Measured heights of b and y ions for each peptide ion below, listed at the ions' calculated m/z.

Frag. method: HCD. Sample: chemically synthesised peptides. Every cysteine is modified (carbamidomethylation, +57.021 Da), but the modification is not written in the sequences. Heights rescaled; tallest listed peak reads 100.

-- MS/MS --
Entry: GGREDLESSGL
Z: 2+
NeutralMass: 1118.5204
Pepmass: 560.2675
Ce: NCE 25
x 132.10 | relInt 36 | assignment y1 / x 189.12 | relInt 89 | assignment y2 / x 271.15 | relInt 2 | assignment b3 / x 276.16 | relInt 37 | assignment y3 / x 314.66 | relInt 1 | assignment b6 2+ /
x 363.19 | relInt 28 | assignment y4 / x 379.18 | relInt 7 | assignment b7 2+ / x 400.19 | relInt 4 | assignment b4 / x 422.69 | relInt 10 | assignment b8 2+ / x 466.21 | relInt 6 | assignment b9 2+ /
x 492.23 | relInt 7 | assignment y5 / x 494.72 | relInt 19 | assignment b10 2+ / x 515.22 | relInt 11 | assignment b5 / x 605.31 | relInt 2 | assignment y6 / x 628.30 | relInt 26 | assignment b6 /
x 757.35 | relInt 100 | assignment b7 / x 844.38 | relInt 68 | assignment b8 / x 931.41 | relInt 86 | assignment b9 / x 988.43 | relInt 68 | assignment b10

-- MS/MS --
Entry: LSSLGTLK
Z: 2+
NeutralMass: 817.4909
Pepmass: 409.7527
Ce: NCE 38
x 147.11 | relInt 100 | assignment y1 / x 201.12 | relInt 74 | assignment b2 / x 260.20 | relInt 67 | assignment y2 / x 361.24 | relInt 33 | assignment y3 / x 418.27 | relInt 75 | assignment y4 /
x 531.35 | relInt 46 | assignment y5 / x 618.38 | relInt 70 | assignment y6 / x 705.41 | relInt 99 | assignment y7

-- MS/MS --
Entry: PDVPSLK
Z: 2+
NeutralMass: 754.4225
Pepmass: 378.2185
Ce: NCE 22
x 147.11 | relInt 24 | assignment y1 / x 213.09 | relInt 65 | assignment b2 / x 260.20 | relInt 6 | assignment y2 / x 312.16 | relInt 29 | assignment b3 / x 347.23 | relInt 5 | assignment y3 /
x 409.21 | relInt 2 | assignment b4 / x 444.28 | relInt 75 | assignment y4 / x 496.24 | relInt 8 | assignment b5 / x 543.35 | relInt 55 | assignment y5 / x 609.32 | relInt 6 | assignment b6 /
x 658.38 | relInt 100 | assignment y6

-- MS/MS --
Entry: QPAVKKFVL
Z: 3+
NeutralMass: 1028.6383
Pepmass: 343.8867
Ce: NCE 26
x 132.10 | relInt 100 | assignment y1 / x 231.17 | relInt 11 | assignment y2 / x 367.25 | relInt 20 | assignment y6 2+ / x 396.22 | relInt 1 | assignment b4 / x 400.24 | relInt 5 | assignment b7 2+ /
x 402.77 | relInt 33 | assignment y7 2+ / x 449.78 | relInt 19 | assignment b8 2+ / x 451.30 | relInt 27 | assignment y8 2+ / x 506.33 | relInt 24 | assignment y4 / x 524.32 | relInt 4 | assignment b5 /
x 634.43 | relInt 35 | assignment y5 / x 733.50 | relInt 6 | assignment y6 / x 804.53 | relInt 4 | assignment y7

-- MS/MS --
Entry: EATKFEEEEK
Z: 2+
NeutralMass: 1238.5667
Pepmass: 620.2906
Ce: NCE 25
x 147.11 | relInt 40 | assignment y1 / x 201.09 | relInt 20 | assignment b2 / x 276.16 | relInt 77 | assignment y2 / x 302.13 | relInt 7 | assignment b3 / x 405.20 | relInt 22 | assignment y3 /
x 430.23 | relInt 6 | assignment b4 / x 469.73 | relInt 18 | assignment y7 2+ / x 520.25 | relInt 73 | assignment y8 2+ / x 534.24 | relInt 25 | assignment y4 / x 555.77 | relInt 63 | assignment y9 2+ /
x 577.30 | relInt 6 | assignment b5 / x 663.28 | relInt 34 | assignment y5 / x 706.34 | relInt 14 | assignment b6 / x 810.35 | relInt 100 | assignment y6 / x 835.38 | relInt 20 | assignment b7 /
x 938.45 | relInt 33 | assignment y7 / x 964.43 | relInt 52 | assignment b8 / x 1039.49 | relInt 26 | assignment y8 / x 1093.47 | relInt 25 | assignment b9

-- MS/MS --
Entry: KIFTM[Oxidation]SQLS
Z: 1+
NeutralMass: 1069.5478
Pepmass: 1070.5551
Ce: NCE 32
x 389.25 | relInt 19 | assignment b3 / x 490.30 | relInt 39 | assignment b4 / x 581.26 | relInt 19 | assignment y5 / x 637.34 | relInt 39 | assignment b5 / x 682.31 | relInt 22 | assignment y6 /
x 852.43 | relInt 86 | assignment b7 / x 965.51 | relInt 100 | assignment b8

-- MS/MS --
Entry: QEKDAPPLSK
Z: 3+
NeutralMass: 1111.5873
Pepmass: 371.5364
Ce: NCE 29
x 147.11 | relInt 16 | assignment y1 / x 222.64 | relInt 7 | assignment y4 2+ / x 234.14 | relInt 84 | assignment y2 / x 251.12 | relInt 1 | assignment b4 2+ / x 258.11 | relInt 3 | assignment b2 /
x 271.17 | relInt 29 | assignment y5 2+ / x 286.64 | relInt 1 | assignment b5 2+ / x 335.16 | relInt 5 | assignment b6 2+ / x 347.23 | relInt 30 | assignment y3 / x 383.69 | relInt 1 | assignment b7 2+ /
x 428.25 | relInt 1 | assignment y8 2+ / x 444.28 | relInt 100 | assignment y4 / x 483.75 | relInt 1 | assignment b9 2+ / x 501.23 | relInt 1 | assignment b4 / x 541.33 | relInt 28 | assignment y5 /
x 572.27 | relInt 15 | assignment b5 / x 612.37 | relInt 3 | assignment y6 / x 669.32 | relInt 3 | assignment b6 / x 727.40 | relInt 3 | assignment y7

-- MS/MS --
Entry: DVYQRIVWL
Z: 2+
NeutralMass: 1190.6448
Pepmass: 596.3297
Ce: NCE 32
x 132.10 | relInt 13 | assignment y1 / x 215.10 | relInt 15 | assignment b2 / x 318.18 | relInt 32 | assignment y2 / x 331.67 | relInt 4 | assignment b5 2+ / x 530.78 | relInt 8 | assignment b8 2+ /
x 662.33 | relInt 25 | assignment b5 / x 686.43 | relInt 10 | assignment y5 / x 775.41 | relInt 33 | assignment b6 / x 814.49 | relInt 24 | assignment y6 / x 874.48 | relInt 100 | assignment b7 /
x 977.56 | relInt 61 | assignment y7 / x 1060.56 | relInt 15 | assignment b8

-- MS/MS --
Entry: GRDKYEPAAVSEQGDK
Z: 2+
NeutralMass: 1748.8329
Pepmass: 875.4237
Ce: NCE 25
x 147.11 | relInt 4 | assignment y1 / x 214.13 | relInt 5 | assignment b2 / x 262.14 | relInt 6 | assignment y2 / x 319.16 | relInt 15 | assignment y3 / x 329.16 | relInt 14 | assignment b3 /
x 447.22 | relInt 20 | assignment y4 / x 457.25 | relInt 6 | assignment b4 / x 544.28 | relInt 2 | assignment b10 2+ / x 576.26 | relInt 8 | assignment y5 / x 620.32 | relInt 9 | assignment b5 /
x 652.32 | relInt 3 | assignment b12 2+ / x 663.29 | relInt 39 | assignment y6 / x 716.35 | relInt 13 | assignment b13 2+ / x 744.86 | relInt 6 | assignment b14 2+ / x 749.36 | relInt 49 | assignment b6 /
x 762.36 | relInt 14 | assignment y7 / x 802.37 | relInt 100 | assignment b15 2+ / x 833.40 | relInt 8 | assignment y8 / x 846.41 | relInt 3 | assignment b7 / x 917.45 | relInt 9 | assignment b8 /
x 988.48 | relInt 15 | assignment b9 / x 1001.49 | relInt 47 | assignment y10 / x 1087.55 | relInt 34 | assignment b10 / x 1130.53 | relInt 7 | assignment y11 / x 1174.59 | relInt 5 | assignment b11 /
x 1293.60 | relInt 3 | assignment y12 / x 1303.63 | relInt 18 | assignment b12 / x 1421.69 | relInt 5 | assignment y13 / x 1431.69 | relInt 7 | assignment b13 / x 1488.71 | relInt 3 | assignment b14 /
x 1603.73 | relInt 2 | assignment b15

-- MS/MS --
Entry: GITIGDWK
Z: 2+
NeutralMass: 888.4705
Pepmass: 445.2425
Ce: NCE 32
x 147.11 | relInt 12 | assignment y1 / x 171.11 | relInt 38 | assignment b2 / x 272.16 | relInt 19 | assignment b3 / x 309.67 | relInt 2 | assignment y5 2+ / x 333.19 | relInt 90 | assignment y2 /
x 360.19 | relInt 2 | assignment y6 2+ / x 448.22 | relInt 7 | assignment y3 / x 505.24 | relInt 83 | assignment y4 / x 618.32 | relInt 35 | assignment y5 / x 719.37 | relInt 100 | assignment y6

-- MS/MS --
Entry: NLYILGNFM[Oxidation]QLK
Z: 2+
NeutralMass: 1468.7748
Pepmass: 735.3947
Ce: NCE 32
x 147.11 | relInt 4 | assignment y1 / x 228.13 | relInt 48 | assignment b2 / x 260.20 | relInt 3 | assignment y2 / x 388.26 | relInt 7 | assignment y3 / x 391.20 | relInt 100 | assignment b3 /
x 483.76 | relInt 2 | assignment y8 2+ / x 504.28 | relInt 11 | assignment b4 / x 535.29 | relInt 9 | assignment y4 / x 617.37 | relInt 2 | assignment b5 / x 682.36 | relInt 7 | assignment y5 /
x 796.40 | relInt 6 | assignment y6 / x 853.42 | relInt 48 | assignment y7 / x 935.50 | relInt 1 | assignment b8 / x 966.51 | relInt 46 | assignment y8 / x 1079.59 | relInt 22 | assignment y9 /
x 1242.66 | relInt 14 | assignment y10

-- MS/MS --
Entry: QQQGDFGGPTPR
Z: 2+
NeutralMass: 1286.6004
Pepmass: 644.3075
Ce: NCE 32
x 175.12 | relInt 72 | assignment y1 / x 257.12 | relInt 48 | assignment b2 / x 272.17 | relInt 42 | assignment y2 / x 470.27 | relInt 23 | assignment y4 / x 527.29 | relInt 41 | assignment y5 /
x 584.32 | relInt 88 | assignment y6 / x 731.38 | relInt 97 | assignment y7 / x 846.41 | relInt 35 | assignment y8 / x 903.43 | relInt 100 | assignment y9 / x 1031.49 | relInt 78 | assignment y10

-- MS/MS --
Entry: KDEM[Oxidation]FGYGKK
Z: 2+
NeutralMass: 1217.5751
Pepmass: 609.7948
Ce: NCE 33
x 147.11 | relInt 100 | assignment y1 / x 244.13 | relInt 31 | assignment b2 / x 275.21 | relInt 22 | assignment y2 / x 332.23 | relInt 42 | assignment y3 / x 373.17 | relInt 13 | assignment b3 /
x 495.29 | relInt 23 | assignment y4 / x 520.21 | relInt 8 | assignment b4 / x 545.75 | relInt 21 | assignment y9 2+ / x 552.31 | relInt 47 | assignment y5 / x 667.28 | relInt 8 | assignment b5 /
x 699.38 | relInt 43 | assignment y6 / x 724.30 | relInt 14 | assignment b6 / x 846.42 | relInt 21 | assignment y7 / x 887.36 | relInt 31 | assignment b7 / x 944.38 | relInt 23 | assignment b8 /
x 975.46 | relInt 31 | assignment y8 / x 1072.48 | relInt 39 | assignment b9 / x 1090.49 | relInt 82 | assignment y9